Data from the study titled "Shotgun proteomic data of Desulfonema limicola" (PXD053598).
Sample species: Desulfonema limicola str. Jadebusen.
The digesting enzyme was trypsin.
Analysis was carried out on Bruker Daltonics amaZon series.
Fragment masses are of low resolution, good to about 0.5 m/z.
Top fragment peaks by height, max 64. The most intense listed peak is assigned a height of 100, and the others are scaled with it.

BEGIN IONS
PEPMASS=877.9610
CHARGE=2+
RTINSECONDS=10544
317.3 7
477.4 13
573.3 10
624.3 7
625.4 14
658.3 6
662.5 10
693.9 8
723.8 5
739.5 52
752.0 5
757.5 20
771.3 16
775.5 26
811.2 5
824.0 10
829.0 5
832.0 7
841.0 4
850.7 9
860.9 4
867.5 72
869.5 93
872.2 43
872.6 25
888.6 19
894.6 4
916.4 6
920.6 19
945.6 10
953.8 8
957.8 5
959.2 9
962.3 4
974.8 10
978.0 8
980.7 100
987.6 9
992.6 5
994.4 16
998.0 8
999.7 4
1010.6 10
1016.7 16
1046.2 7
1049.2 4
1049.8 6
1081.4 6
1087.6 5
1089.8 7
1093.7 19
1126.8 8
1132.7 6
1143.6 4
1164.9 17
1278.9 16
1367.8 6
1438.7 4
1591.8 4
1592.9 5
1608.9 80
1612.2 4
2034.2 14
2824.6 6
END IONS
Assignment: VNEFTALLQDFC[Carbamidomethyl]GLK
ID confidence: 99%
PTMs: carbamidomethylation on C12
Mass error: +20.8 ppm
Source protein: Acetate--CoA ligase (acsA1, A0A975B7R8)
Stretches of unproven order: V1-N2, E3-T5, D10-F11, G13-L14
Marked peaks: y8 (980.7), b14 (1608.9), y7 (867.5), y6 (739.5), b7 (775.5), b7-H2O (757.5), b8 (888.6), y9 (1093.7), y10 (1164.9), y13(2+) (771.3), b11 (1278.9), b9 (1016.7), y4 (477.4), b6 (662.5), b5-H2O (573.3), y3 (317.3), b14-NH3 M+1 (1592.9), b14-NH3 (1591.8), b9-NH3 (999.7), b12 (1438.7)